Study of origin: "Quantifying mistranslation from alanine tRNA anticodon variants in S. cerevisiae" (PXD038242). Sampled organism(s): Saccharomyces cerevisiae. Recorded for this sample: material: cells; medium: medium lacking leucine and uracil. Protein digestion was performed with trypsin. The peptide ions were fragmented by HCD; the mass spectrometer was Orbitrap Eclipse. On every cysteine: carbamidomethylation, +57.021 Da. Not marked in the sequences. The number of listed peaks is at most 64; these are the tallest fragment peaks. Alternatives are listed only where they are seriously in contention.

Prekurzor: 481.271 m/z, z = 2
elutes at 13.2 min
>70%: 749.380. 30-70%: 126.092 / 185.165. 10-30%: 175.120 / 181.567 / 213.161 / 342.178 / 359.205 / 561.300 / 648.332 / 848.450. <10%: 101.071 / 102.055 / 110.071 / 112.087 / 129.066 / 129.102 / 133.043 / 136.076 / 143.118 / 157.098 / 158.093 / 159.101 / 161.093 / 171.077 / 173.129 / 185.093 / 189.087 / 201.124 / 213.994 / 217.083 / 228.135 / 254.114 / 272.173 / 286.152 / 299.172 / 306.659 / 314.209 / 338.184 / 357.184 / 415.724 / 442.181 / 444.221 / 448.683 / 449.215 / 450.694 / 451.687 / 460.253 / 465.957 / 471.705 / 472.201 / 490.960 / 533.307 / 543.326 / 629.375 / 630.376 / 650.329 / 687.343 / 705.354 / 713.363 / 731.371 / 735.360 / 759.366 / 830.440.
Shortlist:
1) IVTSTTPSR (prob. 0.99)
PTMs: none | Calculated mass: 960.5240 Da | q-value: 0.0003 | Source protein: Conserved oligomeric Golgi complex subunit 1 (COG1, P53079) | Residues: 125-133 | Taxon: Saccharomyces cerevisiae | Observed mass: 960.527 Da
Assignments: 112.09: R-NH3 immonium, 157.10: int(PS-CO), 158.09: y1-NH3, 161.09: int(TS-CO), 171.08: int(TS-H2O), 173.13: int(VT-CO), 175.12: y1, 185.09: int(PS), 185.17: a2, 189.09: int(TS), 201.12: int(VT), 213.16: b2, 314.21: b3, 342.18: y3-NH3, 359.21: y3, 415.72: y8-H2O 2+, 460.25: y4, 561.30: y5, 648.33: y6, 731.37: y7-H2O, 749.38: y7, 830.44: y8-H2O, 848.45: y8